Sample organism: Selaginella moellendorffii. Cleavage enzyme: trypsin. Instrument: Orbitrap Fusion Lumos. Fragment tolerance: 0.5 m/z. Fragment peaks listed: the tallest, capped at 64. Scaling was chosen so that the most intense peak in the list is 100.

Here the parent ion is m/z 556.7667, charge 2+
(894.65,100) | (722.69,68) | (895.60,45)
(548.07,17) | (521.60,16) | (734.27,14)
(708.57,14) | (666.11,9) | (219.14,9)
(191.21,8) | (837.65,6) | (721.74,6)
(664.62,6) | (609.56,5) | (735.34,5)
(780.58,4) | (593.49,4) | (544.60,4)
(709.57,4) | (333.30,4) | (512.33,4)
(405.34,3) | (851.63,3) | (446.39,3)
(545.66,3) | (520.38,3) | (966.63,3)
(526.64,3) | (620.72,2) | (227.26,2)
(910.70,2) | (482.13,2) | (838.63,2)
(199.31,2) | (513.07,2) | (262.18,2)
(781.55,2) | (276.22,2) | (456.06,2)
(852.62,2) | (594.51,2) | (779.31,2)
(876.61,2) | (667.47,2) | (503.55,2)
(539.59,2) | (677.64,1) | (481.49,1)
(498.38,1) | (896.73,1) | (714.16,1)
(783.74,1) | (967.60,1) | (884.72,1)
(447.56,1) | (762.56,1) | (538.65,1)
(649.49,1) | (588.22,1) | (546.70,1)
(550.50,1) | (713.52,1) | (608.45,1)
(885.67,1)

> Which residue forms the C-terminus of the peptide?
K (lysine).

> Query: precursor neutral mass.
The neutral mass is 1111.519 Da, from (m/z − 1.00728) × 2.

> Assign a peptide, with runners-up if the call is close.
AFGEDFLADK - high, 99%

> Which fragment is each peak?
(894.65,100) y8+ | (722.69,68) ? | (895.60,45) y8+ isotope
(548.07,17) parent-H2O++ | (521.60,16) y9++ | (734.27,14) ?
(708.57,14) y6+ | (666.11,9) ? | (219.14,9) b2+
(191.21,8) a2+ | (837.65,6) y7+ | (721.74,6) ?
(664.62,6) ? | (609.56,5) ? | (735.34,5) ?
(780.58,4) b7+ | (593.49,4) y5+ | (544.60,4) ?
(709.57,4) y6+ isotope | (333.30,4) y3+ | (512.33,4) ?
(405.34,3) b4+ | (851.63,3) b8+ | (446.39,3) y4+
(545.66,3) ? | (520.38,3) b5+ | (966.63,3) b9+
(526.64,3) ? | (620.72,2) ? | (227.26,2) ?
(910.70,2) ? | (482.13,2) ? | (838.63,2) y7+ isotope
(199.31,2) ? | (513.07,2) ? | (262.18,2) ?
(781.55,2) b7+ isotope | (276.22,2) ? | (456.06,2) ?
(852.62,2) b8+ isotope | (594.51,2) y5+ isotope | (779.31,2) ?
(876.61,2) ? | (667.47,2) ? | (503.55,2) ?
(539.59,2) ? | (677.64,1) ? | (481.49,1) ?
(498.38,1) ? | (896.73,1) ? | (714.16,1) ?
(783.74,1) ? | (967.60,1) b9+ isotope | (884.72,1) ?
(447.56,1) y4+ isotope | (762.56,1) ? | (538.65,1) ?
(649.49,1) ? | (588.22,1) ? | (546.70,1) ?
(550.50,1) ? | (713.52,1) ? | (608.45,1) ?
(885.67,1) ?

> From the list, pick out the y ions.
y3, y4, y5, y6, y7, y8 and y9.

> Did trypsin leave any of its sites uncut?
There are none.